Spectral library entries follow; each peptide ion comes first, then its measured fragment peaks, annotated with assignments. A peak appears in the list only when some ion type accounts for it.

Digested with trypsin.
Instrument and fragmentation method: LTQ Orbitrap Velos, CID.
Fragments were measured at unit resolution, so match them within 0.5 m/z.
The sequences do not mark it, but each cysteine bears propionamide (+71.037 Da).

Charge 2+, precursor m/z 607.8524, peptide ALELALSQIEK
276.23 13 y2
314.11 16 b3
389.22 42 y3
480.34 17 b5-H2O
498.26 72 b5
499.36 9 b5 isotope
515.75 25 y9²⁺
517.31 40 y4
598.58 59 parent-H2O²⁺
698.44 34 b7
699.47 10 b7 isotope
717.44 100 y6
718.48 11 y6 isotope
788.49 79 y7
789.62 33 y7 isotope
826.59 16 b8
901.53 38 y8
939.50 37 b9
1030.59 28 y9
1068.56 48 b10
1069.63 12 b10 isotope
Match confidence: near certain, 99%

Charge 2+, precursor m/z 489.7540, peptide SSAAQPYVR
228.04 9 b3-H2O
246.03 7 b3
299.13 4 b4-H2O
317.09 17 b4
331.74 3 y5²⁺
402.80 22 y7²⁺
427.23 11 b5-H2O
445.21 41 b5
480.87 48 parent-H2O²⁺
534.35 100 y4
535.30 11 y4 isotope
662.43 37 y5
663.43 5 y5 isotope
733.49 21 y6
734.47 4 y6 isotope
804.48 20 y7 or b8
Match confidence: near certain, 99%

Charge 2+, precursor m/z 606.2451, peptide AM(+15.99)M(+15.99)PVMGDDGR
218.97 16 b2
232.08 6 y2
347.20 5 y3
366.06 26 b3
497.37 54 y9²⁺
519.23 39 y5
520.25 10 y5 isotope
562.26 16 b5
563.26 7 b5 isotope
597.18 16 parent-H2O²⁺
650.27 28 y6
651.27 7 y6 isotope
693.32 20 b6
694.34 8 b6 isotope
828.45 9 y8-H2O
846.43 100 y8
847.40 45 y8 isotope
865.33 5 b8
980.34 6 b9
981.40 4 b9 isotope
993.44 41 y9
994.43 19 y9 isotope
Match confidence: near certain, 99%